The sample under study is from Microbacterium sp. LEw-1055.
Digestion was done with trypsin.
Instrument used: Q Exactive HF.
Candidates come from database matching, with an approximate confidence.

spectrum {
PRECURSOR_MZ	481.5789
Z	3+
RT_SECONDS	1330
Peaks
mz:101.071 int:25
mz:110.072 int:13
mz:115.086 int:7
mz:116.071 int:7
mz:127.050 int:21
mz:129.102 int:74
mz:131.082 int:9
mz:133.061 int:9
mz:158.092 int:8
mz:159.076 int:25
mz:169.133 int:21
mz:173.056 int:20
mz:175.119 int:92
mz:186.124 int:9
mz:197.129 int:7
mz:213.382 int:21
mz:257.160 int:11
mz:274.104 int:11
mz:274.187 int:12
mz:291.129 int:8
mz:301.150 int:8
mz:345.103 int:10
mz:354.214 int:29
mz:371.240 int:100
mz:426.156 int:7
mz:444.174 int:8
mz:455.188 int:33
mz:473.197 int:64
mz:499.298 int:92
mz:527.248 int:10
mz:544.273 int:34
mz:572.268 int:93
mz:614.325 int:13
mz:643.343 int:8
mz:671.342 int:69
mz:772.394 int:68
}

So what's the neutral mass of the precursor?
By the relation M = (m/z − 1.00728) × 3, M is 1441.715 Da.

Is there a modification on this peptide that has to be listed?
Nope.

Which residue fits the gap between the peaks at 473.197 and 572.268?
Gap: 99.071 | Match: valine (V) | Residue mass: 99.068

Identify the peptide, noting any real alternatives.
KGDGDVVTGDQPVR
Confidence: very strong, 99%

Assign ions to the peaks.
- imm. Q, 101.071
- int. TG-CO, 131.082
- y1-NH3, 158.092
- int. TG, 159.076
- int. PV-CO, 169.133
- int. GD, 173.056
- y1, 175.119
- b2, 186.124
- int. PV, 197.129
- y2-NH3, 257.160
- int. TGD, 274.104
- y2, 274.187
- b3, 301.150
- int. GDGD, 345.103
- y3-NH3, 354.214
- y3, 371.240
- b5-H2O, 455.188
- b5, 473.197
- y4, 499.298
- a6, 544.273
- b6, 572.268
- y5, 614.325
- a7, 643.343
- b7, 671.342

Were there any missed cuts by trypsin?
The chain stayed uncut after K1, which makes 1.